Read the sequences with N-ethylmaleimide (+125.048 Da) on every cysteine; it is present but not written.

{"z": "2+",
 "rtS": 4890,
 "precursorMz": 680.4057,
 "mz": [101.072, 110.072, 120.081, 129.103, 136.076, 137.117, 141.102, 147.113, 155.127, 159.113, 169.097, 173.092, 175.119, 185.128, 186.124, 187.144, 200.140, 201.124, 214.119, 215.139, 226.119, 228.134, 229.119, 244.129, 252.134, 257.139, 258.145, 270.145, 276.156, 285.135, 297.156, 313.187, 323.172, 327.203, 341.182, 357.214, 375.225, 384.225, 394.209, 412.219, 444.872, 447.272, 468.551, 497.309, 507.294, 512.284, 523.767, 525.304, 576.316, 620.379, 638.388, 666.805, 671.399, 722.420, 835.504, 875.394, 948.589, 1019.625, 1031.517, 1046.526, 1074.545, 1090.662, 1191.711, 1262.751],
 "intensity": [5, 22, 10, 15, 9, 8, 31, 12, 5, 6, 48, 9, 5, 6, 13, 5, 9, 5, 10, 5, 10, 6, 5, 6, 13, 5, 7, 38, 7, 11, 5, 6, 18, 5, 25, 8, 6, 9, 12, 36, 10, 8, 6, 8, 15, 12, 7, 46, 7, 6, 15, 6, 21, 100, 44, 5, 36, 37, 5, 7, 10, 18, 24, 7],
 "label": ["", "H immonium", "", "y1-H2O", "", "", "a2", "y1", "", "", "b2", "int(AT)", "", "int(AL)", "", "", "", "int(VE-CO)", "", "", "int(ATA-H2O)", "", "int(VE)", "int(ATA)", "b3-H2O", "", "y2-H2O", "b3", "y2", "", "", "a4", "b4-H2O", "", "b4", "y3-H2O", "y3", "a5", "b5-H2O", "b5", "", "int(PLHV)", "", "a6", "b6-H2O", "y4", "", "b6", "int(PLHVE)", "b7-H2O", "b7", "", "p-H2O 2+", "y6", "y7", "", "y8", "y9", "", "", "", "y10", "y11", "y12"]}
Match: PATAALIPLHVEK
Posterior probability: 0.99
Elemental formula: C63H106N16O17
Mass error: +3.4 ppm
Matched intensity: 81%
Backbone bonds with an ion: 11 of 12
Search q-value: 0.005
Protein's organism: Drosophila melanogaster
Precursor neutral mass: 1358.797 Da

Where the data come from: The biological material was derived from Drosophila melanogaster. Sample details: strain: S2R+; material: cells; silac mix: Hakai knockdown (heavy) vs lacZ control knockdown (light), forward. Proteins were subjected to digestion with trypsin. Fragmentation was carried out by HCD, with Q Exactive Plus as the instrument.